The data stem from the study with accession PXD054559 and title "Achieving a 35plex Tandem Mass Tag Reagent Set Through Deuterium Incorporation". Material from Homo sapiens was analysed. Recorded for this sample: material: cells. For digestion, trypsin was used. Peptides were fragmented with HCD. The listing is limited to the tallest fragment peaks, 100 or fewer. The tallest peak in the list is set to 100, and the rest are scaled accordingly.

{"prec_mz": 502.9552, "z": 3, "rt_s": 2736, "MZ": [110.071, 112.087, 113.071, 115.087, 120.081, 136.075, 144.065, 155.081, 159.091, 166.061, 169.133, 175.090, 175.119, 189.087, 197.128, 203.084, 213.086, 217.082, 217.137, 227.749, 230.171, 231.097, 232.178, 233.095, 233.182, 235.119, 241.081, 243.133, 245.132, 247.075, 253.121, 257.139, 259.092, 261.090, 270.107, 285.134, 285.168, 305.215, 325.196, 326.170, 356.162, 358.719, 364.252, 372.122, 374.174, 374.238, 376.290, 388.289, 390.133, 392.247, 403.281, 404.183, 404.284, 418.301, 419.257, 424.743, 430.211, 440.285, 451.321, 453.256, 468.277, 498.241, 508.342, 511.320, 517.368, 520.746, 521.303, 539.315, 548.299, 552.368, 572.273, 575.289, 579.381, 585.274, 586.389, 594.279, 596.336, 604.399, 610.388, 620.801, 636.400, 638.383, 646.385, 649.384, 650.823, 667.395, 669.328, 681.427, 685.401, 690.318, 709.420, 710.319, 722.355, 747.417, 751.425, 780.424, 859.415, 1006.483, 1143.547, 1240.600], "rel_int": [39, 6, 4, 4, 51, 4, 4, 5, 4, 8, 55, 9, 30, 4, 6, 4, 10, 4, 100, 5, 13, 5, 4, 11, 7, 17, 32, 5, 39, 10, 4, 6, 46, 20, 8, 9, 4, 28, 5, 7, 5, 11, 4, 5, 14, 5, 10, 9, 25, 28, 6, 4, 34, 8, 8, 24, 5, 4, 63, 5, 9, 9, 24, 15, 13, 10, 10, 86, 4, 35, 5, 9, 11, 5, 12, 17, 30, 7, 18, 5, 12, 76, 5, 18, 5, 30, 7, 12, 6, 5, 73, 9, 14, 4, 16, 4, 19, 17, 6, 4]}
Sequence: (tmtpro)-SFVAMDTK(tmtpro)
Estimated confidence: confident, 99%
PTMs: a TMTpro tag on the N-terminus and a TMTpro tag on K8
Monoisotopic mass: 1505.8409 Da
Precursor error: +1.9 ppm
Matched intensity: 35%
Backbone bonds with an ion: 7 of 7
Source protein: von Willebrand factor A domain-containing protein 8 (VWA8, A3KMH1)
Location: 1880-1887
Protein's organism: Homo sapiens
Observed mass: 1505.844 Da
Order not fixed by the main ion series: none
Fragment assignments: 539.315 (b2), 638.383 (b3), 709.420 (b4), 451.321 (y1), 120.081 (imm. F), 552.368 (y2), 667.395 (y3), 305.215 (intact tag), 392.247 (b1), 649.384 (y3-H2O), 610.388 (a3), 511.320 (a2), 681.427 (a4), 521.303 (b2-H2O), 325.196 (y3-H2O²⁺), 780.424 (y4-H2O), 364.252 (a1)